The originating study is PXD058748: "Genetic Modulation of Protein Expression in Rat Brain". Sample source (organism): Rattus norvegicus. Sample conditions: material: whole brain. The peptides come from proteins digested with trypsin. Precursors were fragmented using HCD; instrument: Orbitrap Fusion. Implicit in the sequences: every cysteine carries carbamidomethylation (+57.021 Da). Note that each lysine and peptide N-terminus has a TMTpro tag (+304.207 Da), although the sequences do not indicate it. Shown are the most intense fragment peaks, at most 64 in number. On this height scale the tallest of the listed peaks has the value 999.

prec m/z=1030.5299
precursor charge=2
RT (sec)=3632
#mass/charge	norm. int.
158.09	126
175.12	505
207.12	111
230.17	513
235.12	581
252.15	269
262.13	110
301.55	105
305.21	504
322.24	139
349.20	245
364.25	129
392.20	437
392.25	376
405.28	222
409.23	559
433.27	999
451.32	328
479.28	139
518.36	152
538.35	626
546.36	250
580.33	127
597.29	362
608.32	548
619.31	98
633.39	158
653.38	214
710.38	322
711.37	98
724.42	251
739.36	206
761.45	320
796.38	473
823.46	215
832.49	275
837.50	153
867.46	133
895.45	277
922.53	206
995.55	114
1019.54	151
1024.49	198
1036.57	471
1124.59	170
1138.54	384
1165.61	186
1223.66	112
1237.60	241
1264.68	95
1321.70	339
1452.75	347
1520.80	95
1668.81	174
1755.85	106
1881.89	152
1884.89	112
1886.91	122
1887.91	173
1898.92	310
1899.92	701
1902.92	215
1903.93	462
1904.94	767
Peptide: SSEMGVENVILGMPHR, high, 99%
Modified residues: only the fixed ones
Calculated mass: 2059.0515 Da
Share of listed intensity explained: 50%
Bond coverage: 14 of 15
Source protein: 2-oxoglutarate dehydrogenase-like, mitochondrial (Ogdhl, D3ZQD3)
Position in protein: 284-299
Observed mass: 2059.045 Da
What each peak is:
235.12 → int. PH
409.23 → y3
608.32 → b3
175.12 → y1
305.21 → cleaved tag
796.38 → b5
1036.57 → y9
392.20 → y3-NH3
1138.54 → b8
392.25 → b1
597.29 → y5
1452.75 → y13
1321.70 → y12
710.38 → y6
895.45 → b6
1237.60 → b9
823.46 → y7
739.36 → b4
922.53 → y8
1024.49 → b7
1165.61 → y10
1668.81 → y15
1019.54 → y9-NH3
479.28 → b2
867.46 → a6
364.25 → a1
580.33 → a3
158.09 → y1-NH3
207.12 → int. PH-CO
711.37 → a4
1520.80 → b12
1264.68 → y11